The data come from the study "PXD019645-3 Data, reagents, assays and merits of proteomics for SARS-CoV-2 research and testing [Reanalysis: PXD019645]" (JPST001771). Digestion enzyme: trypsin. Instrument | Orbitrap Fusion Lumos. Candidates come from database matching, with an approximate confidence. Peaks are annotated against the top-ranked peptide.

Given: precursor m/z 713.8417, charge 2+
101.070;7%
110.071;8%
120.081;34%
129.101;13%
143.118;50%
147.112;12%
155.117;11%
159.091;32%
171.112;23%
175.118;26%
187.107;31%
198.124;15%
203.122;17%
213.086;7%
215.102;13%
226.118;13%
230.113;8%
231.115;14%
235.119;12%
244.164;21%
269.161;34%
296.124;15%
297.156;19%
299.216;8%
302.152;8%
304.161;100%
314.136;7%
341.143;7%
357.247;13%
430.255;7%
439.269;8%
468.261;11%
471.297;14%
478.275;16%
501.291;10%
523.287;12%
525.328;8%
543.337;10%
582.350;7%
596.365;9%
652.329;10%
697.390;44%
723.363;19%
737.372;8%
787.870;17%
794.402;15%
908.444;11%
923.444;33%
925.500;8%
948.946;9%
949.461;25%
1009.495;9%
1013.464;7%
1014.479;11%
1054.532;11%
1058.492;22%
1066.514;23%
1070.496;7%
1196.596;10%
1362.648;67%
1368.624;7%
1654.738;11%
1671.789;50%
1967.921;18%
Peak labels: y(1) +K = 147.112, y(2) +P = 244.164, y(4) +PH = 478.275, y(6) +C[Carbamidomethyl]V = 737.372, y(7) +W = 923.444, b(2) +GI = 171.112, y(1)-18 = 129.101, a(2) = 143.118, imm H = 110.071, imm W = 159.091
Peptide: GIWM[Oxidation]WC[Carbamidomethyl]VPHPK
Certainty: 99%
Mods: oxidation on M4 and carbamidomethylation on C6
Precursor error: +0.2 ppm
Matched intensity: 19%
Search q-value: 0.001
Precursor neutral mass: 1425.669 Da
Order not shown by the fragments: G1-I2, W3-M4, C6-V7, P8-H9